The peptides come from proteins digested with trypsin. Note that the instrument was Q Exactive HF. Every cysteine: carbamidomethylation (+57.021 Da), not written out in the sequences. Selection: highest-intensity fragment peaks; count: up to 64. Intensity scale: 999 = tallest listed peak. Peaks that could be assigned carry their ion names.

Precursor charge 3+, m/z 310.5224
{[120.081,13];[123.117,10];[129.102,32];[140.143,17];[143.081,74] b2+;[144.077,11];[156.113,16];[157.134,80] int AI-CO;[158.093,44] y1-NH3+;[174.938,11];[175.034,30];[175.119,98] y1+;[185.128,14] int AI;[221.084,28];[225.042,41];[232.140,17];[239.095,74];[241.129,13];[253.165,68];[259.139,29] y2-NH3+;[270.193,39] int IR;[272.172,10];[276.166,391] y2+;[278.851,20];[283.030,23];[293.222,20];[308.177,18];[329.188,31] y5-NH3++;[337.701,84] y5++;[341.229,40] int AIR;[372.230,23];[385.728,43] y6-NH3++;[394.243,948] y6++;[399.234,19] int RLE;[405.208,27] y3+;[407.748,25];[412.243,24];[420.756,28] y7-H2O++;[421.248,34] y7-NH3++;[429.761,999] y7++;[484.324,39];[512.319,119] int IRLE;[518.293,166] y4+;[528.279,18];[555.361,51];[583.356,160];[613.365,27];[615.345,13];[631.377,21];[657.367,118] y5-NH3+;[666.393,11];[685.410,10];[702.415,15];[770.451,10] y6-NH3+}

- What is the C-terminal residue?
  Residue: arginine (R).

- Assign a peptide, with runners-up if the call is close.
  * AAIRLETR	99%

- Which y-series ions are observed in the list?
  y1, y2, y3, y4, y5, y6 and y7.

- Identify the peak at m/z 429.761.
  m/z 429.761 corresponds to y7++, i.e. the last 7 residues (AIRLETR), charge 2+.